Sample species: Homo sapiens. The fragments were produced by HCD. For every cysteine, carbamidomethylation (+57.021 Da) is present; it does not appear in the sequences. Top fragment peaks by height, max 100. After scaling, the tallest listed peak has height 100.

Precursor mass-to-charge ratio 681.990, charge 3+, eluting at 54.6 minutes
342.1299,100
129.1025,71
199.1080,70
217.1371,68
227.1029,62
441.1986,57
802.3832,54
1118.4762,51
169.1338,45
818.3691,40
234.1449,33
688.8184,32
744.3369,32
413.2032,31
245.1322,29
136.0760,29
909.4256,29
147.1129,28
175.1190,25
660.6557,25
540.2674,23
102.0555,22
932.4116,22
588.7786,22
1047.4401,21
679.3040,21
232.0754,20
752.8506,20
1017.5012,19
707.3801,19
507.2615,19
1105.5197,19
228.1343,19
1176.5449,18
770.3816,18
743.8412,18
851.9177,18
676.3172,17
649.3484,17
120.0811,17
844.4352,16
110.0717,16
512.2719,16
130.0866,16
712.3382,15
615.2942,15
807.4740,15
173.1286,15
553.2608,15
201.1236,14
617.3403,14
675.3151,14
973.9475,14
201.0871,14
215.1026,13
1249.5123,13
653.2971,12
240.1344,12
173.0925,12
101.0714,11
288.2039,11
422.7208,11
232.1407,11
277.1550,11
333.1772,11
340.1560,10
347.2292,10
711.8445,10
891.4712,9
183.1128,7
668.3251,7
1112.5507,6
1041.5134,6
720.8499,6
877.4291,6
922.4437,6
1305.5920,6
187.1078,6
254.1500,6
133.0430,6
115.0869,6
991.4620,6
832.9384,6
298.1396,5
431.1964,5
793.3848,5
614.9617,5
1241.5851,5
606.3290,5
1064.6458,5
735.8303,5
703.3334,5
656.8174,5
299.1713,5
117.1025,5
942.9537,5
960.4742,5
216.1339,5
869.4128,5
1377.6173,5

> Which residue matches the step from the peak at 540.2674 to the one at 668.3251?
The spacing of 128.0577 matches glutamine (Q), whose residue mass is 128.0586.

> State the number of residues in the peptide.
Residues: 19.

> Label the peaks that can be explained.
147.1129 [y1] | 234.1449 [y2] | 347.2292 [y3] | 507.2615 [y4] | 606.3290 [y5] | 707.3801 [y6] | 844.4352 [y7] | 422.7208 [y7(2+)] | 991.4620 [y8] | 1105.5197 [y10] | 553.2608 [y10(2+)] | 1176.5449 [y11] | 588.7786 [y11(2+)] | 1305.5920 [y12] | 653.2971 [y12(2+)] | 688.8184 [y13(2+)] | 752.8506 [y14(2+)] | 802.3832 [y15(2+)] | 851.9177 [y16(2+)] | 909.4256 [y17(2+)] | 973.9475 [y18(2+)] | 227.1029 [b2] | 342.1299 [b3] | 441.1986 [b4] | 540.2674 [b5] | 668.3251 [b6] | 129.1025 [y1-H2O] | 130.0866 [y1-NH3] | 216.1339 [y2-H2O] | 1041.5134 [y10-CH4SO] | 1112.5507 [y11-CH4SO] | 656.8174 [y13-CH4SO(2+)] | 720.8499 [y14-CH4SO(2+)] | 743.8412 [y14-H2O(2+)] | 744.3369 [y14-NH3(2+)] | 770.3816 [y15-CH4SO(2+)] | 793.3848 [y15-H2O(2+)] | 877.4291 [y17-CH4SO(2+)] | 199.1080 [a2] | 413.2032 [a4] | 512.2719 [a5] | 660.6557 [prec-CH4SO(3+)] | 676.3172 [prec-NH3(3+)] | 173.0925 [internal AE-CO] | 173.1286 [internal TV-CO] | 183.1128 [internal TV-H2O] | 187.1078 [internal DV-CO] | 201.0871 [internal AE] | 201.1236 [internal TV] | 215.1026 [internal DV] | 228.1343 [internal VQ] | 299.1713 [internal VQA] | 101.0714 [imm. Q] | 102.0555 [imm. E] | 110.0717 [imm. H] | 133.0430 [imm. C(cam)]

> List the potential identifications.
  PEDVVQAEAGGM(ox)HTVCLSK (0.99)

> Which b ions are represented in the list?
b2, b3, b4, b5 and b6.

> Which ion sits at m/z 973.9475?
The ion at m/z 973.9475 is y18(2+), corresponding to the last 18 residues (EDVVQAEAGGMHTVCLSK), charge 2+.